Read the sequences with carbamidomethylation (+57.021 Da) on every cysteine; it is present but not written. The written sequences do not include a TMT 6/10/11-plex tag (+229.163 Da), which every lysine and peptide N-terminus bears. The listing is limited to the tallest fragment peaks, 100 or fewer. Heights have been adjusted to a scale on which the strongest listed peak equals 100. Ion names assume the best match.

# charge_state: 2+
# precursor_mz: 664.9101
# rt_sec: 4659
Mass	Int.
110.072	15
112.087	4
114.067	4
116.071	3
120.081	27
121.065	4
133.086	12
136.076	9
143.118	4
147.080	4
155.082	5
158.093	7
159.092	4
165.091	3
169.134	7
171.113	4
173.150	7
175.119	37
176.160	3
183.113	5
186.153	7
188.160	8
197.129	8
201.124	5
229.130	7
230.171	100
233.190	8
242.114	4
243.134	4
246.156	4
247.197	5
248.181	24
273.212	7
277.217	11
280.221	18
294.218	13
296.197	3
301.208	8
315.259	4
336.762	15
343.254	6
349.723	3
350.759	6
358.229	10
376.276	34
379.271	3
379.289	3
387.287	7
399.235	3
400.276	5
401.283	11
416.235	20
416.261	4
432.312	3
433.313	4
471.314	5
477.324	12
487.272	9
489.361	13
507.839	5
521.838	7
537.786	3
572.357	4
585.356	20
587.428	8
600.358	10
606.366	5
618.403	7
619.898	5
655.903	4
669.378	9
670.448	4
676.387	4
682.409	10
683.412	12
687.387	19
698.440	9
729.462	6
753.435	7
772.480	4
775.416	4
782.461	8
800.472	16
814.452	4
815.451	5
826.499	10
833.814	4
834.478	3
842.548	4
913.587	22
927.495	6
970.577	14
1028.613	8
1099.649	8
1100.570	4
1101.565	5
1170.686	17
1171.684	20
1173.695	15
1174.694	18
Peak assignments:
175.119,y1+ +R
246.156,y2+ +A
416.261,y4+ +GI
729.462,y7+ +SLI
842.548,y8+ +L
913.587,y9+ +A
1028.613,y10+ +D
301.208,b1+ +A
416.235,b2+ +D
487.272,b3+ +A
600.358,b4+ +L
687.387,b5+ +S
800.472,b6+ +L
970.577,b8+ +IG
158.093,y1-NH3+
229.130,y2-NH3+
399.235,y4-NH3+
669.378,b5-H2O+
782.461,b6-H2O+
273.212,a1+
572.357,a4+
772.480,a6+
655.903,prec-H2O++
112.087,immonium R-NH3
230.171,tag ion
Possible peptides:
1. ADALSLIGIAR: 0.99
Modified residues: only the fixed ones
Chemical formula: C56[13C]4H106N15[15N]O17
Observed mass: 1327.806 Da
Residues whose order the peaks leave open: none

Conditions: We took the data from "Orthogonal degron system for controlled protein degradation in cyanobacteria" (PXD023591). Sample organism: Synechococcus elongatus PCC 7942 = FACHB-805. Experimental condition: strain: PCC 7942; method: TMT labelling, nanoLC-MS/MS Q Exactive HF-X, HCD DDA; mixed conditions: uninduced, 2 h induced, 4 h induced degron system (3 replicates each). For digestion, trypsin was used.